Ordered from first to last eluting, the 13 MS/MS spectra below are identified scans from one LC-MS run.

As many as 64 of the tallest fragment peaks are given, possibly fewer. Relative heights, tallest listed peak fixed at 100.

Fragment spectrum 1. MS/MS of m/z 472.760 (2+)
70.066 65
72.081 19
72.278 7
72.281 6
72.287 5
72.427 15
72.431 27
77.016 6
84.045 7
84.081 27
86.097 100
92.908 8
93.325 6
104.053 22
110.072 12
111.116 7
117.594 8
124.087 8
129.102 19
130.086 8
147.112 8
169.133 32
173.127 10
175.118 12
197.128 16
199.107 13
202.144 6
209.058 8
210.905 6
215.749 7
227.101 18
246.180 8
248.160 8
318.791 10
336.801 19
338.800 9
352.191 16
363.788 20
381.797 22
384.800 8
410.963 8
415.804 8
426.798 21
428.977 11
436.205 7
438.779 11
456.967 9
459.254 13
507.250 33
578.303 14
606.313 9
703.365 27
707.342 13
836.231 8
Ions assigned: 70.066 = imm. P; 72.081 = imm. V; 86.097 = imm. L/I; 175.118 = y_1; 352.191 = y_7++; 507.250 = y_5; 606.313 = y_6; 703.365 = y_7
Peptide matches: {"AGIPVASSSR": "90%"}
Bonds covered: 4 of 9; Neutral mass: 943.505 Da; Order not fixed by the main ion series: A1-I3, A6-S9

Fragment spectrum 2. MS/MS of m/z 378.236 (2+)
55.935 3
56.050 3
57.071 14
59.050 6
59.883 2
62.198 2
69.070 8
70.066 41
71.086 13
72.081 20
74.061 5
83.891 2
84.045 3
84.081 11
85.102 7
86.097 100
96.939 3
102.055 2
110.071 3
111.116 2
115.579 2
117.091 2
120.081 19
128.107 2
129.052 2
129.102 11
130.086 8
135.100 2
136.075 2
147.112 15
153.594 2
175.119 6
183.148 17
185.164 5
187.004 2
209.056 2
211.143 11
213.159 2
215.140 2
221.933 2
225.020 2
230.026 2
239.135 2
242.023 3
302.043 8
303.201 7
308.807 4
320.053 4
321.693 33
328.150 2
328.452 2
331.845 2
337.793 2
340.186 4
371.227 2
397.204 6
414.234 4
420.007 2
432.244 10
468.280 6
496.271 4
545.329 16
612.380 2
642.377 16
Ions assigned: 70.066 = imm. P; 72.081 = imm. V; 84.045 = imm. E-H2O; 84.081 = imm. K-NH3; 86.097 = imm. L/I; 102.055 = imm. E; 129.102 = y_1-H2O; 130.086 = y_1-NH3; 147.112 = y_1; 183.148 = a_2; 211.143 = b_2; 303.201 = y_3; 321.693 = y_6++; 340.186 = PLE internal; 397.204 = PLEG internal; 414.234 = y_4-H2O; 432.244 = y_4; 496.271 = PLEGV internal; 545.329 = y_5; 642.377 = y_6
Peptide matches: {"IPLEGVK": "99%"}
Bonds covered: 5 of 6; Neutral mass: 754.457 Da; Order not fixed by the main ion series: G5-V6

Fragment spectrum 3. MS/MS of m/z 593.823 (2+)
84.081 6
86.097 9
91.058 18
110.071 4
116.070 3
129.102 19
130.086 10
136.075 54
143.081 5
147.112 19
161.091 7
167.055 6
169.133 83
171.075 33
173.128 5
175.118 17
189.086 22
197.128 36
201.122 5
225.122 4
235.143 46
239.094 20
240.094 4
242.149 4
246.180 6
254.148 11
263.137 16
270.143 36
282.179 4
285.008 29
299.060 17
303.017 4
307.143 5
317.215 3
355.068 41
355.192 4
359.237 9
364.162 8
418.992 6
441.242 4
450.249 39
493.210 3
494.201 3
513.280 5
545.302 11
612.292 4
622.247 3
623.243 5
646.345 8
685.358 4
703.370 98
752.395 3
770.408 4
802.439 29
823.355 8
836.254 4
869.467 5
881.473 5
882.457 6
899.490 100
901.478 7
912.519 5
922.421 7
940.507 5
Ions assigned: 86.097 = imm. L/I; 161.091 = a_2; 169.133 = VP-CO internal; 171.075 = b_2-H2O; 173.128 = TV-CO internal; 175.118 = y_1; 189.086 = b_2; 197.128 = VP internal; 201.122 = TV internal; 254.148 = PVG internal; 270.143 = b_3-H2O; 359.237 = y_3; 441.242 = y_9-H2O++; 450.249 = y_9++; 545.302 = y_5; 646.345 = y_6; 685.358 = y_7-H2O; 703.370 = y_7; 802.439 = y_8; 881.473 = y_9-H2O; 882.457 = y_9-NH3; 899.490 = y_9
Peptide matches: {"STVPVGTGEAIR": "99%"}
Bonds covered: 8 of 11; Neutral mass: 1185.631 Da; Order not fixed by the main ion series: S1-T2, G8-E9, A10-I11

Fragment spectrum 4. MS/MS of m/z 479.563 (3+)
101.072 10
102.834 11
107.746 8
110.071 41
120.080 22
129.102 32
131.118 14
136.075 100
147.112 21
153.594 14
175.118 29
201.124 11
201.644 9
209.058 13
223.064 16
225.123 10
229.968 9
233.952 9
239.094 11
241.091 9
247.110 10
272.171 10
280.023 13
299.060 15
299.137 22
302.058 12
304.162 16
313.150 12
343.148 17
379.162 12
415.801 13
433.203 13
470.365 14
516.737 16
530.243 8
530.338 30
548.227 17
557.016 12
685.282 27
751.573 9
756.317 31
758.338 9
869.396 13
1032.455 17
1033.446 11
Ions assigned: 110.071 = imm. H; 136.075 = imm. Y; 175.118 = y_1; 225.123 = b_2-NH3; 304.162 = y_2; 343.148 = y_5++; 433.203 = y_3; 516.737 = y_8++; 548.227 = y_4; 685.282 = y_5; 756.317 = y_6; 869.396 = y_7; 1032.455 = y_8
Peptide matches: {"IQYYLAHDEER": "99%"}
Bonds covered: 8 of 10; Neutral mass: 1435.667 Da; Order not fixed by the main ion series: I1-Y3

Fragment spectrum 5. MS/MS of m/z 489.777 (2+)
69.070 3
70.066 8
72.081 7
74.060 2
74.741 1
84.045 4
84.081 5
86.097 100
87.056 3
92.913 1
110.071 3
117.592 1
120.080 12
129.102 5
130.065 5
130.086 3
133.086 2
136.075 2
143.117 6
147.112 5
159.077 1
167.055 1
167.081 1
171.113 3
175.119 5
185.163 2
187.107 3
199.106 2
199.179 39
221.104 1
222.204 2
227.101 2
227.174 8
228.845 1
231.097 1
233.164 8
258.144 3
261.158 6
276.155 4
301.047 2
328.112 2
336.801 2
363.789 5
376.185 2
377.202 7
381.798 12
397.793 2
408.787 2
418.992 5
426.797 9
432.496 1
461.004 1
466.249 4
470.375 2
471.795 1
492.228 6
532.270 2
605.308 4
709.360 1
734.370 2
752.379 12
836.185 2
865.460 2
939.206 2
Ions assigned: 74.060 = imm. T; 84.045 = imm. E-H2O; 84.081 = imm. K-NH3; 86.097 = imm. L/I; 120.080 = imm. F; 129.102 = y_1-H2O; 130.086 = y_1-NH3; 147.112 = y_1; 199.179 = a_2; 227.174 = b_2; 231.097 = TE internal; 233.164 = IF-CO internal; 258.144 = y_2-H2O; 261.158 = IF internal; 276.155 = y_2; 376.185 = FID internal; 377.202 = y_3; 492.228 = y_4; 605.308 = y_5; 734.370 = y_6-H2O; 752.379 = y_6; 865.460 = y_7
Peptide matches: {"IIFIDTEK": "99%"}
Bonds covered: 7 of 7; Neutral mass: 977.539 Da; Order not fixed by the main ion series: none

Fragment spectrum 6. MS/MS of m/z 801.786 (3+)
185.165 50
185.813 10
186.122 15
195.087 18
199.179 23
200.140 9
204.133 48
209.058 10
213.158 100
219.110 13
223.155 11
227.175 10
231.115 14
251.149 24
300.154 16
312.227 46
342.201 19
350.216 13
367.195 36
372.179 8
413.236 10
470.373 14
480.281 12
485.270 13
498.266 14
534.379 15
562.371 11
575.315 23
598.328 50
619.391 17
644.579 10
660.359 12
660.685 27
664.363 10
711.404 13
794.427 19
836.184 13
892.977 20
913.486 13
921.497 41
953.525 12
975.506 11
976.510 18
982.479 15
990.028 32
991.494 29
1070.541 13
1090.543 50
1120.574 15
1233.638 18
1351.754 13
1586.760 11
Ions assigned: 185.165 = a_2; 186.122 = y_2-H2O; 195.087 = HG internal; 199.179 = LL-CO internal; 204.133 = y_2; 213.158 = b_2; 223.155 = LH-CO internal; 227.175 = LL internal; 251.149 = LH internal; 312.227 = b_3; 350.216 = VLH internal; 367.195 = y_3; 480.281 = y_4; 562.371 = b_5; 619.391 = b_6; 664.363 = y_6; 892.977 = y_16++; 921.497 = y_17++; 953.525 = b_18-H2O++; 990.028 = y_18++; 1120.574 = y_10; 1233.638 = y_11
Peptide matches: {"VLVLHGPNLNLLGNREPSIYGK": "99%"}
Bonds covered: 11 of 21; Neutral mass: 2402.336 Da; Order not fixed by the main ion series: V1-L2, P7-L11, G13-E16, P17-S18, G21-K22

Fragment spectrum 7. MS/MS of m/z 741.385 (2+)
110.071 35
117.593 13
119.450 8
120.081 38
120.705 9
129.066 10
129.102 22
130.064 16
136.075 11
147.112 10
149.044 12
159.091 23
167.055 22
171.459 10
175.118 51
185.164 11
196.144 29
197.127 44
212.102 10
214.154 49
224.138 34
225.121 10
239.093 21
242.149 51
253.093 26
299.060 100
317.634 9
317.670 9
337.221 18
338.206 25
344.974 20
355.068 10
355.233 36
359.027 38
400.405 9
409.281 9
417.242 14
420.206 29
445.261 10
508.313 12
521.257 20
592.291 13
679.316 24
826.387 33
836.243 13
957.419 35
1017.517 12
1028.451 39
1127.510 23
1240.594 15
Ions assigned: 120.081 = imm. F; 129.102 = y_1-H2O; 147.112 = y_1; 214.154 = a_2; 224.138 = b_2-H2O; 225.121 = b_2-NH3; 242.149 = b_2; 337.221 = b_3-H2O; 338.206 = b_3-NH3; 355.233 = b_3; 420.206 = y_4; 508.313 = b_5-NH3; 521.257 = y_5; 592.291 = y_6; 679.316 = y_7; 826.387 = y_8; 957.419 = y_9; 1028.451 = y_10; 1240.594 = y_12
Peptide matches: {"QLLVAMFSATSGEK": "99%"}
Bonds covered: 10 of 13; Neutral mass: 1480.755 Da; Order not fixed by the main ion series: Q1-L2, S11-E13

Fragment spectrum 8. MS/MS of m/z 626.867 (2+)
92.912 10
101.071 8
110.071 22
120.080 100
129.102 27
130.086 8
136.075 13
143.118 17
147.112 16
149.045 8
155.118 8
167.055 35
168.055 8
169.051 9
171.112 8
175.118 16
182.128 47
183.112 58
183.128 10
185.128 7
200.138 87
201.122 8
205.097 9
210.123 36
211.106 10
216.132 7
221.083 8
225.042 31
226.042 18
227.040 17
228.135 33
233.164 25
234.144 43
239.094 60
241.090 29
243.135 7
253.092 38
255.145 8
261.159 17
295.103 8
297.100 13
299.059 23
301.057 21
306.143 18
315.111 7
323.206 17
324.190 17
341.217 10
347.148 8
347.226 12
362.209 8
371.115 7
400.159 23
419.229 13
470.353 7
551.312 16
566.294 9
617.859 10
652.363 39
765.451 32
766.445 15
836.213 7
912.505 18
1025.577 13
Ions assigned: 101.071 = a_1; 120.080 = imm. F; 129.102 = y_1-H2O; 130.086 = y_1-NH3; 147.112 = y_1; 183.112 = LS-H2O internal; 200.138 = a_2; 201.122 = LS internal; 205.097 = GF internal; 210.123 = b_2-H2O; 211.106 = b_2-NH3; 216.132 = y_2-H2O; 228.135 = b_2; 233.164 = LF-CO internal; 234.144 = y_2; 261.159 = LF internal; 306.143 = TGF internal; 323.206 = b_3-H2O; 324.190 = b_3-NH3; 341.217 = b_3; 347.226 = y_3; 419.229 = FITG internal; 551.312 = y_5; 617.859 = precursor-H2O++; 652.363 = y_6; 765.451 = y_7; 912.505 = y_8
Peptide matches: {"QVLFITGFLSK": "99%"}
Bonds covered: 8 of 10; Neutral mass: 1251.719 Da; Order not fixed by the main ion series: Q1-V2, G7-F8

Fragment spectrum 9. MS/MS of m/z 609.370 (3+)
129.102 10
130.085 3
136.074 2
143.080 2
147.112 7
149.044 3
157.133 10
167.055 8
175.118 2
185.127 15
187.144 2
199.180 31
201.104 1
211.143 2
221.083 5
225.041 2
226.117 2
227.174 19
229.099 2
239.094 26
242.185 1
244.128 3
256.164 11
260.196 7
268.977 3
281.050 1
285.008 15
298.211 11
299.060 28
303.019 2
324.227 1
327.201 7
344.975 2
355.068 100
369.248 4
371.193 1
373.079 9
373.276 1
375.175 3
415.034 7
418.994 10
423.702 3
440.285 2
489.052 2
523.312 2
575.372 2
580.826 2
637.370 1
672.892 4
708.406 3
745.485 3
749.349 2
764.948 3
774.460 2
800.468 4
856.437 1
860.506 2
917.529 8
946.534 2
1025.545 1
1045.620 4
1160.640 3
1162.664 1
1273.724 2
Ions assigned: 129.102 = y_1-H2O; 130.085 = y_1-NH3; 147.112 = y_1; 187.144 = y_3++; 199.180 = a_2; 227.174 = b_2; 242.185 = y_2-H2O; 256.164 = ALA internal; 260.196 = y_2; 298.211 = b_3; 327.201 = ALAA internal; 369.248 = LALA internal; 371.193 = AALD internal; 373.276 = y_3; 523.312 = y_10++; 575.372 = y_5; 580.826 = y_11++; 637.370 = y_12++; 672.892 = y_13++; 708.406 = y_14++; 745.485 = y_7; 764.948 = y_15++; 800.468 = y_16++; 860.506 = y_8; 917.529 = y_9; 1045.620 = y_10; 1160.640 = y_11; 1273.724 = y_12
Peptide matches: {"ILALAALDKGDGLTTLLK": "99%"}
Bonds covered: 14 of 17; Neutral mass: 1825.088 Da; Order not fixed by the main ion series: G12-L13

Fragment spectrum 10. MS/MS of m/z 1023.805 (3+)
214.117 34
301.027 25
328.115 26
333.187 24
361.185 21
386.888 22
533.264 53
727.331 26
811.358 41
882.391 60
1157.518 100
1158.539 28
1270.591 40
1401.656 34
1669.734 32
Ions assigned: 214.117 = b_3; 328.115 = DPD internal; 333.187 = y_3; 361.185 = b_4; 533.264 = y_5; 811.358 = y_7; 882.391 = y_8; 1157.518 = y_10; 1270.591 = y_11; 1401.656 = b_14
Peptide matches: {"GGVFVTNPNKTGNDPDDALFQAYDEATGR": "90%"}
Bonds covered: 9 of 28; Neutral mass: 3068.393 Da; Order not fixed by the main ion series: G1-V3, V5-D14, P15-A18, F20-Q21, Y23-D24, E25-A26, T27-R29

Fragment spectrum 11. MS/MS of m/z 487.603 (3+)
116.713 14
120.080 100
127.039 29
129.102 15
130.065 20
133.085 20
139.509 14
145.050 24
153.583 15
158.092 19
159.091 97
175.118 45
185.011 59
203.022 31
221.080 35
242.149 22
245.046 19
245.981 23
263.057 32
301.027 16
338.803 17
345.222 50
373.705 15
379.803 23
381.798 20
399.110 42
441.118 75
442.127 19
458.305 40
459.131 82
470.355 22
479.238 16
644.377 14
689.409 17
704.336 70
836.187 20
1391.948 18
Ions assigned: 120.080 = imm. F; 158.092 = y_1-NH3; 159.091 = imm. W; 175.118 = y_1; 345.222 = y_3; 458.305 = y_4; 644.377 = y_5; 704.336 = b_6
Peptide matches: {"GRDLFDLWIGLR": "90%"}
Bonds covered: 5 of 11; Neutral mass: 1459.787 Da; Order not fixed by the main ion series: G1-D6, G10-L11

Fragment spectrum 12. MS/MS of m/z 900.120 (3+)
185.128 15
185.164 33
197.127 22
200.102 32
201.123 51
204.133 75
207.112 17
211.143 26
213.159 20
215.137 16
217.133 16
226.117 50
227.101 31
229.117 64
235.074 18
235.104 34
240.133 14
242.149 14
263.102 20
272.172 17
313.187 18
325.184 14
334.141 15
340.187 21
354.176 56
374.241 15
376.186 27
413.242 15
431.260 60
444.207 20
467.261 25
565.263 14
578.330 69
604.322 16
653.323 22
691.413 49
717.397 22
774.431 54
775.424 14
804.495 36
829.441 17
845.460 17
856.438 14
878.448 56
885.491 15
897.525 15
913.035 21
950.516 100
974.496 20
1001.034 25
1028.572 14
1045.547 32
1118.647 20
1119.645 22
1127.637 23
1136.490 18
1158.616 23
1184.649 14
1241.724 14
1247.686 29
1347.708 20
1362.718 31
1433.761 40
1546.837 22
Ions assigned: 201.123 = b_2; 604.322 = y_5; 717.397 = y_6; 774.431 = y_7; 845.460 = y_8; 974.496 = y_9; 1045.547 = y_10; 1158.616 = y_11
Peptide matches: {"TVSANLGM(ox)SYSISNVLAEAGLANIMR": "90%"}
Bonds covered: 8 of 25; Neutral mass: 2697.338 Da; Order not fixed by the main ion series: T1-V2, S3-V15, A22-R26
Probable co-eluting peptide: LDFSSM(ox)TPQQLADEGEKIIFGGIGK [z=3] - 204.133 = y_2; 229.117 = b_2; 374.241 = y_4; 376.186 = b_3; 431.260 = y_5; 578.330 = y_6; 691.413 = y_7; 804.495 = y_8; 1118.647 = y_11; 1247.686 = y_12; 1362.718 = y_13; 1433.761 = y_14; 1546.837 = y_15

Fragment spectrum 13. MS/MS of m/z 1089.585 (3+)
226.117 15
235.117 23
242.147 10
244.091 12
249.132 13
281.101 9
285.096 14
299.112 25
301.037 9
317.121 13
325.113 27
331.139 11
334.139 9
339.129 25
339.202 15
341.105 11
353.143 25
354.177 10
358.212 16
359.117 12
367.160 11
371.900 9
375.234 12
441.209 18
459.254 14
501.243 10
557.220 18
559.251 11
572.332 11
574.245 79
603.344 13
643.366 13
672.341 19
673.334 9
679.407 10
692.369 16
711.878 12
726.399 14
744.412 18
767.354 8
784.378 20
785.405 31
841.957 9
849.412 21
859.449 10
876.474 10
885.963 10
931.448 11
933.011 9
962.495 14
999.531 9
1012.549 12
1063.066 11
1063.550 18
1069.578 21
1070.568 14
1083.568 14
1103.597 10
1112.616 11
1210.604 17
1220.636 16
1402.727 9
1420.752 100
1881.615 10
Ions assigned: 244.091 = y_2-H2O; 354.177 = PQQ internal; 358.212 = LFP internal; 359.117 = y_3-NH3; 441.209 = PTNQ internal; 501.243 = PQQF internal; 557.220 = y_5-NH3; 572.332 = b_5; 574.245 = y_5; 643.366 = b_6; 711.878 = b_13++; 726.399 = b_7-H2O; 744.412 = b_7; 767.354 = y_7-NH3; 784.378 = y_7; 785.405 = b_14++; 841.957 = b_15++; 876.474 = b_16-H2O++; 931.448 = y_8; 933.011 = b_17-H2O++; 1069.578 = b_10; 1083.568 = precursor-H2O+++; 1103.597 = b_20-NH3++
Peptide matches: {"AHHLLATPIDPQQFLSILQVLFPLPTNQD": "90%"}
Bonds covered: 10 of 28; Neutral mass: 3265.733 Da; Order not fixed by the main ion series: A1-L5, P8-D10, P11-Q13, S16-L21, P23-L24, P25-D29

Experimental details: Sample from Nitrospira moscoviensis. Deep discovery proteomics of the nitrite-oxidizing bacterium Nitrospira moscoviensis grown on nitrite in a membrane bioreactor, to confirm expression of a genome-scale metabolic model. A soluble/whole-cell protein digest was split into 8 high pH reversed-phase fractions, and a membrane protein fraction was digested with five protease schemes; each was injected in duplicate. Sample details: run type: fraction series; strain: M-1; genome: NZ_CP011801.1; material: cells; medium: NOB mineral salts medium with nitrite; setting: membrane bioreactor, steady state; extract: soluble protein fraction, high pH reversed-phase fractionated; fraction: high pH fraction 8. Enzymatic digestion was performed using trypsin. Analysis was carried out on Q Exactive.